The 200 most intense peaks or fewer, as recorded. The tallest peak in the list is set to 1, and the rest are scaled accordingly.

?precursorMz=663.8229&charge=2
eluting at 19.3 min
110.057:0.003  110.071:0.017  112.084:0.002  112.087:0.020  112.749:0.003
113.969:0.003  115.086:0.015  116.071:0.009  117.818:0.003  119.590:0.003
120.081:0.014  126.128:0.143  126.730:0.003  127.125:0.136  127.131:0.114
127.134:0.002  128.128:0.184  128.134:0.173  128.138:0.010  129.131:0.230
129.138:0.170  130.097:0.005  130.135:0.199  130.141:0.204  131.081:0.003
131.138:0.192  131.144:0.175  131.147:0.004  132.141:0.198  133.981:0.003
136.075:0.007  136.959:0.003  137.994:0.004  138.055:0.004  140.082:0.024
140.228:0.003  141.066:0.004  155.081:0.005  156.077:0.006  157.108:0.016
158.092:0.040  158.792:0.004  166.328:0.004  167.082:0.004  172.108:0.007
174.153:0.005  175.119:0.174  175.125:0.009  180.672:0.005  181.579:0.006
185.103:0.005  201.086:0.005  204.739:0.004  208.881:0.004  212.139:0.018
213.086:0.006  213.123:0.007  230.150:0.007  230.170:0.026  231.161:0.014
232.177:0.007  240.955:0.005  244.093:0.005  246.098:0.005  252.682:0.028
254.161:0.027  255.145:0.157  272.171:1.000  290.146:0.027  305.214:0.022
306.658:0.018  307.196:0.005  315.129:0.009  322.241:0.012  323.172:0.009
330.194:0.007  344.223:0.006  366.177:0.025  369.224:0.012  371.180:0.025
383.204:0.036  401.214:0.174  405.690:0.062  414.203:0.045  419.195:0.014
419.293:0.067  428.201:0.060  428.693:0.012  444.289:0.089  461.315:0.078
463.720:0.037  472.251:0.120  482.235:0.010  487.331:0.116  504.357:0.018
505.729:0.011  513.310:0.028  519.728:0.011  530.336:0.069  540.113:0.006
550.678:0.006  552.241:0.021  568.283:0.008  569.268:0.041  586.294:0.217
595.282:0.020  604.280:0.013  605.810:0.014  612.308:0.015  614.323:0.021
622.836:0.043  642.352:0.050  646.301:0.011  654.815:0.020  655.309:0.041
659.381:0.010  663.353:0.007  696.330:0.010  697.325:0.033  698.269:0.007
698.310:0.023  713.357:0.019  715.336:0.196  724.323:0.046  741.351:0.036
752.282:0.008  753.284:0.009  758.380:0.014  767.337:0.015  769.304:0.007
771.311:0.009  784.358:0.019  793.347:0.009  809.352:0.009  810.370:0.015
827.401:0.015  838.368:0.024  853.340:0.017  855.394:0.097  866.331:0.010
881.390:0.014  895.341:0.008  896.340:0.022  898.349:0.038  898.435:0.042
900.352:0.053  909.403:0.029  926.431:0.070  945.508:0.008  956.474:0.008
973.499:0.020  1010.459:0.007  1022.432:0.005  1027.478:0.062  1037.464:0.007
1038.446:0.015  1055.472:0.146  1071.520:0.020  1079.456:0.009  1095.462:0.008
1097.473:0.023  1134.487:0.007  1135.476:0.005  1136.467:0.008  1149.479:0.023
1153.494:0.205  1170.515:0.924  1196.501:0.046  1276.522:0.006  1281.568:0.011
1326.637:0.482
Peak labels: 175.119 = y1, 272.171 = y2, 401.214 = y3, 472.251 = y4, 586.294 = y5, 715.336 = y6, 866.331 = y7, 461.315 = b1, 612.308 = b2, 741.351 = b3, 855.394 = b4, 428.201 = b4^2, 926.431 = b5, 463.720 = b5^2, 1055.472 = b6, 157.108 = y1-H2O, 158.092 = y1-NH3, 254.161 = y2-H2O, 255.145 = y2-NH3, 383.204 = y3-H2O, 568.283 = y5-H2O, 569.268 = y5-NH3, 697.325 = y6-H2O, 698.310 = y6-NH3, 595.282 = b2-NH3, 724.323 = b3-NH3, 838.368 = b4-NH3, 419.195 = b4-H2O^2, 909.403 = b5-NH3, 1037.464 = b6-H2O, 1038.446 = b6-NH3, 519.728 = b6-NH3^2, 713.357 = a3, 827.401 = a4, 898.435 = a5, 1027.478 = a6, 654.815 = parent-H2O^2, 655.309 = parent-NH3^2, 1326.637 = parent, 201.086 = internal AE, 244.093 = internal EN, 315.129 = internal ENA, 112.087 = R-NH3 immonium, 305.214 = whole tag, 126.128 = reporter, 127.125 = reporter, 127.131 = reporter, 127.134 = reporter, 128.128 = reporter, 128.134 = reporter, 128.138 = reporter, 129.131 = reporter, 129.138 = reporter, 130.135 = reporter, 130.141 = reporter, 131.138 = reporter, 131.144 = reporter, 131.147 = reporter, 132.141 = reporter
Peptide call: [+304.2071]-RC[+47.9847]ENAEPR
ID confidence: high
Other possibilities: -
PTMs: a TMTpro tag on the N-terminus and trioxidation on C2; Chemical formula: C45[13C]7H88N16[15N]2O20S; Theoretical neutral mass: 1325.6319 Da; Mass error: -0.5 ppm; Share of listed intensity explained: 67%; Bond coverage: 7 of 7; Protein: Pre-mRNA-processing factor 6 (Prpf6, Q91YR7); Residues: 900-907; Protein's organism: Mus musculus; Precursor neutral mass: 1325.631 Da

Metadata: The sample material stems from Mus musculus. The sample: material: chondrocytes; extract: total protein (unenriched); fraction: 07. Enzymatic digestion was performed using trypsin. Instrument: Orbitrap Fusion Lumos.